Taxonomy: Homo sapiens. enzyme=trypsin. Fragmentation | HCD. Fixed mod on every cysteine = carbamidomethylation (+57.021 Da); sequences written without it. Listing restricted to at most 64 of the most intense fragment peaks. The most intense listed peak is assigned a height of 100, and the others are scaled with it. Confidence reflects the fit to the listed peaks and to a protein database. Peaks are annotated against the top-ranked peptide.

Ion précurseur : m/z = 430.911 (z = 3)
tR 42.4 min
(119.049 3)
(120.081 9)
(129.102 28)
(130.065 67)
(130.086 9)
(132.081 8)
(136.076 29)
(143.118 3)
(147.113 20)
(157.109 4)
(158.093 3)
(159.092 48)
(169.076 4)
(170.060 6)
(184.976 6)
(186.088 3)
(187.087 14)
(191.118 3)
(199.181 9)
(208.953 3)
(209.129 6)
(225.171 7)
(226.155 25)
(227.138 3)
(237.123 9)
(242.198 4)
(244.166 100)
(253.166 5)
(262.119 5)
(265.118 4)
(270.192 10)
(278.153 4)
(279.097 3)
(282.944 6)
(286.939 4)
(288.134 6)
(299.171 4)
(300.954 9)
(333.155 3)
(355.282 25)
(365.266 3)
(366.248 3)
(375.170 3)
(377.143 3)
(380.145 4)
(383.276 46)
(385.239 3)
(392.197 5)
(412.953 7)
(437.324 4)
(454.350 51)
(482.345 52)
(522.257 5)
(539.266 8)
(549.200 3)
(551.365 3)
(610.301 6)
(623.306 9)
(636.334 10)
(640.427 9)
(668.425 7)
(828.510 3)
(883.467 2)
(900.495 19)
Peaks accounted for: y(1) at 147.113 | y(2) at 244.166 | y(4) at 522.257 | y(5) at 623.306 | b(2) at 270.192 | b(3) at 383.276 | b(4) at 482.345 | b(5) at 668.425 | b(6)^2 at 385.239 | y(1)-H2O at 129.102 | y(1)-NH3 at 130.086 | y(2)-H2O at 226.155 | y(2)-NH3 at 227.138 | b(2)-NH3 at 253.166 | b(3)-H2O at 365.266 | b(3)-NH3 at 366.248 | a(2) at 242.198 | a(3) at 355.282 | a(4) at 454.350 | a(5) at 640.427 | internal TY-CO at 237.123 | internal TY at 265.118 | internal YD at 279.097 | internal WT at 288.134 | internal TYD at 380.145 | imm. Y at 136.076 | imm. W at 159.092
Potential peptides:
* RLLVWTYDPK | 99%
Mods: none
Share of listed intensity explained: 66%
Backbone bonds with an ion: 7 of 9
Precursor neutral mass: 1289.711 Da